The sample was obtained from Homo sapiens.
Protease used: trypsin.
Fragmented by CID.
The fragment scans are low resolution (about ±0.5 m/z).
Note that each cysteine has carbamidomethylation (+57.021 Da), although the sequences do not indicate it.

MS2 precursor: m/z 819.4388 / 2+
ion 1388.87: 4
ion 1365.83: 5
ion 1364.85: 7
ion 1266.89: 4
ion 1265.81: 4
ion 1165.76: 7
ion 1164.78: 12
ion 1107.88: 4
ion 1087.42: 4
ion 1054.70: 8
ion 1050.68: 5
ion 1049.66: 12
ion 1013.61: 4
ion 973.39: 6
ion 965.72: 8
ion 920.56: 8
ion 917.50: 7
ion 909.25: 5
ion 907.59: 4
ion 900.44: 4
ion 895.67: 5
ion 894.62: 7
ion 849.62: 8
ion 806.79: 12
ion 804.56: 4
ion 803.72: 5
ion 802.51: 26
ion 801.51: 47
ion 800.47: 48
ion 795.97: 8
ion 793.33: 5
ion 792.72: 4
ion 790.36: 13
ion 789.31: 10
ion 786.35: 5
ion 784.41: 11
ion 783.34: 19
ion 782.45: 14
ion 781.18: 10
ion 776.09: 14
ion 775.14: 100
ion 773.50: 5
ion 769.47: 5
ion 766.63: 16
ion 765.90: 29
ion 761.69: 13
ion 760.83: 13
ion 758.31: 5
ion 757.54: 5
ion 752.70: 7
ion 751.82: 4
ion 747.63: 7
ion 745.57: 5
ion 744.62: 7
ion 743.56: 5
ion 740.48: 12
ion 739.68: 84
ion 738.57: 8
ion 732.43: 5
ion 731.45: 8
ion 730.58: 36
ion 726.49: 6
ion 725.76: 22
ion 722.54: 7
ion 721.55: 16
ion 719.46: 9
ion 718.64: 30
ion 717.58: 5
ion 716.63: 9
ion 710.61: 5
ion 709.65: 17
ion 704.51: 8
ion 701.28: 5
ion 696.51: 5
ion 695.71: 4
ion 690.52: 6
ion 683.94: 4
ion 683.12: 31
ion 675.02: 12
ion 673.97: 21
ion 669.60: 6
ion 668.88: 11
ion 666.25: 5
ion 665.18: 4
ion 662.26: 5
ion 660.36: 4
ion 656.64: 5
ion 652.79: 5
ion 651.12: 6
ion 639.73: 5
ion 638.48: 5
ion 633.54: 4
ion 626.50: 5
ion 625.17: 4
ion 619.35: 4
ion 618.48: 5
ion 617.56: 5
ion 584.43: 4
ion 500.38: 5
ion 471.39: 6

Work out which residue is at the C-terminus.
The residue is alanine (A).

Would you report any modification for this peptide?
No, there is none to report.

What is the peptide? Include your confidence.
VLEELHKAEDSLLAA (confidence 99%)

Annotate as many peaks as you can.
471.39: b4
683.12: b12²⁺
704.51: y13-H2O²⁺ or b6-NH3
718.64: y7
719.46: y7 isotope
721.55: b6
722.54: b6 isotope
739.68: b13²⁺
775.14: b14²⁺
789.31: y8
849.62: b7
920.56: b8
1049.66: b9
1050.68: b9 isotope
1054.70: y10
1164.78: b10
1165.76: b10 isotope
1364.85: b12
1365.83: b12 isotope

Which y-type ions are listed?
y7, y8 and y10.

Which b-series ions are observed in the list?
b4, b6, b7, b8, b9, b10, b12, b13 and b14.